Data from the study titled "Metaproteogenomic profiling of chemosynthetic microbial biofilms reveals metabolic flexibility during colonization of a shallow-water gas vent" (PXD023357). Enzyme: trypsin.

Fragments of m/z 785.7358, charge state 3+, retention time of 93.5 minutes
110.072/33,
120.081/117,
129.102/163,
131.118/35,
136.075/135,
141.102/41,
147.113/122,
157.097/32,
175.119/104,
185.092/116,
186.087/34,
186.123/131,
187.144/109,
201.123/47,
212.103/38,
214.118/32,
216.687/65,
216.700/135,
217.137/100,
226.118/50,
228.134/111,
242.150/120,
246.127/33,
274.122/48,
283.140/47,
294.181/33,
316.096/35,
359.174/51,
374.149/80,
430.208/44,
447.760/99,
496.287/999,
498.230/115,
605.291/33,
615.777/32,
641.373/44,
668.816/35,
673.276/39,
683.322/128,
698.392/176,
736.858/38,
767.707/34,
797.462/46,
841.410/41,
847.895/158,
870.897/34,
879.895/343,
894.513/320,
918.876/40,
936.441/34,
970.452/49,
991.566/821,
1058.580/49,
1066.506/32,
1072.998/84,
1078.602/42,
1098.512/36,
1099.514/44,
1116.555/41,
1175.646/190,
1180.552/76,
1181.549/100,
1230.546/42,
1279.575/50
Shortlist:
1. FKM[+15.9949]M[+15.9949]IPAGSANPSPPVGPALGQR	99%
PTMs: oxidation on M3 and oxidation on M4
Monoisotopic mass: 2354.1875 Da
Intensity explained: 61%
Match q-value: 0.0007
Annotation: y_1 175.119, y_6 641.373, y_7 698.392, y_8 797.462, y_9 894.513, y_9(2+) 447.760, y_10 991.566, y_10(2+) 496.287, y_11 1078.602, y_12 1175.646, b_3(2+) 212.103, b_5 683.322, b_9(2+) 498.230, b_10 1066.506, b_11 1180.552, b_11-CH4SO 1116.555, int(VG-CO) 129.102, int(VG) 157.097, int(PS) 185.092, int(AN) 186.087, int(PAG) 226.118, int(ALG) 242.150, int(ANP) 283.140, int(PPV) 294.181, F immonium 120.081, b_11 M+1 1181.549